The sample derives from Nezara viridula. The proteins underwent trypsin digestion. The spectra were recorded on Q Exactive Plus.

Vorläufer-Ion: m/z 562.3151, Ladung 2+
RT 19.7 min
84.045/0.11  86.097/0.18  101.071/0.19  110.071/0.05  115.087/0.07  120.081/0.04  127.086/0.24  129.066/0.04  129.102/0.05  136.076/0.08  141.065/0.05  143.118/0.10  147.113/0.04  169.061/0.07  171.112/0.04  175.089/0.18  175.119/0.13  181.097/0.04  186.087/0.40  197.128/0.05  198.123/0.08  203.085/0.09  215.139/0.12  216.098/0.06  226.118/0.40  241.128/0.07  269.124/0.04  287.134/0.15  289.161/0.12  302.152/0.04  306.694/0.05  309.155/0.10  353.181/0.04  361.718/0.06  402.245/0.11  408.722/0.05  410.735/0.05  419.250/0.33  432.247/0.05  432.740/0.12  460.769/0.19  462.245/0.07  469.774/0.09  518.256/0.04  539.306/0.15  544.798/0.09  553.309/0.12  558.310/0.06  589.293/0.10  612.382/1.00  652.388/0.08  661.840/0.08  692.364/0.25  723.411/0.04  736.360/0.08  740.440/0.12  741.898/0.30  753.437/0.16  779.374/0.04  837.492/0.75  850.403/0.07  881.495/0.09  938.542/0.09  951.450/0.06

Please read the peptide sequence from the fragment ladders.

Neutral mass 1122.616 Da (precursor m/z 562.3151, 2+).

From the C-terminus, the y series, with water plus one proton (19.018) as its origin:
y1 175.119: +156.101 = R
y2 289.161: +114.042 = N
y3 402.245: +113.084 = L/I
y5 612.382: +210.137 = possibly L/I + P (order not shown)
y6 740.440: +128.058 = Q
y7 837.492: +97.052 = P
y8 938.542: +101.050 = T
Final y -> MH+: 185.08 = possibly A + N, or G + Q (order not shown)

With a proton (1.007) as the starting point, the b ladder from the N-terminus reads:
b2 186.087: +185.080 = possibly A + N, or G + Q (order not shown)
b3 287.134: +101.047 = T

These singly charged ions give only part of the sequence: (185.080 Da)TPQ(210.137 Da)LNR. Mass does not tell L from I, so L stands for either.

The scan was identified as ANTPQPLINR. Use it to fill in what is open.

185.080 = AN (calculated 185.080)
210.137 = PL (calculated 210.137)
The peptide's calculated mass is 1122.615 Da.

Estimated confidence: firm
Assigned peaks:
175.119  y1
289.161  y2
402.245  y3
612.382  y5
306.694  y5++
740.440  y6
837.492  y7
419.250  y7++
938.542  y8
469.774  y8++
186.087  b2
287.134  b3
723.411  y6-NH3
410.735  y7-NH3++
460.769  y8-H2O++
169.061  b2-NH3
269.124  b3-H2O
553.309  precursor-H2O++
198.123  PQ-CO internal
216.098  NT internal
226.118  PQ internal
84.045  Q-NH3 immonium
86.097  L/I immonium
101.071  Q immonium
Likely also present: SSTNFADVER (2+), giving y4 518.256, y5 589.293, y6 736.360, y7 850.403, y8 951.450